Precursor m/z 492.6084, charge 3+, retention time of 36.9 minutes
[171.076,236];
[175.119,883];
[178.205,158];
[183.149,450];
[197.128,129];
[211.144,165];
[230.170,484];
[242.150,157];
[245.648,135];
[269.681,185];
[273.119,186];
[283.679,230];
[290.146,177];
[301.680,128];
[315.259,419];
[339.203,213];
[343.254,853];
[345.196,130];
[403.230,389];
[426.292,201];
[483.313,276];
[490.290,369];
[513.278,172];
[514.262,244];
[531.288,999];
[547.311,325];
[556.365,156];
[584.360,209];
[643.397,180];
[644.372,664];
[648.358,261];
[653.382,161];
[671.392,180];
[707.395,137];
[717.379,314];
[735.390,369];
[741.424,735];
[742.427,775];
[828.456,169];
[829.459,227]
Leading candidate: [TMT6plex]-IM[Oxidation]GTSPLQIDR (99%)
Elemental formula: C60[13C]4H111N16[15N]O20S
Share of listed intensity explained: 78%
Bond coverage: 10 of 10
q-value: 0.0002
Protein: Carbamoyl-phosphate synthase [ammonia], mitochondrial (Cps1, Q8C196)
Organism: Mus musculus
Residues whose order the peaks leave open: none
Peak labels: 175.119: y1; 183.149: internal-PL-CO; 211.144: internal-PL; 230.170: intact tag; 242.150: internal-LQ; 273.119: y2-NH3; 290.146: y2; 315.259: a1; 339.203: internal-PLQ; 343.254: b1; 403.230: y3; 426.292: b2-CH4SO; 483.313: b3-CH4SO; 490.290: b2; 513.278: y4-H2O; 514.262: y4-NH3; 531.288: y4; 547.311: b3; 584.360: b4-CH4SO; 644.372: y5; 648.358: b4; 671.392: b5-CH4SO; 707.395: a5; 717.379: b5-H2O; 735.390: b5; 741.424: y6; 828.456: y7

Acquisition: Species of origin: Mus musculus. Sample conditions: run type: fraction series; material: liver; genotype: Hlcs floxed; time: 24 h fasted; tmt mix: eGFP-injected control and iCre-injected Hlcs liver knockout; fraction: 2. Digestion: trypsin. These are HCD spectra acquired on Orbitrap Fusion Lumos.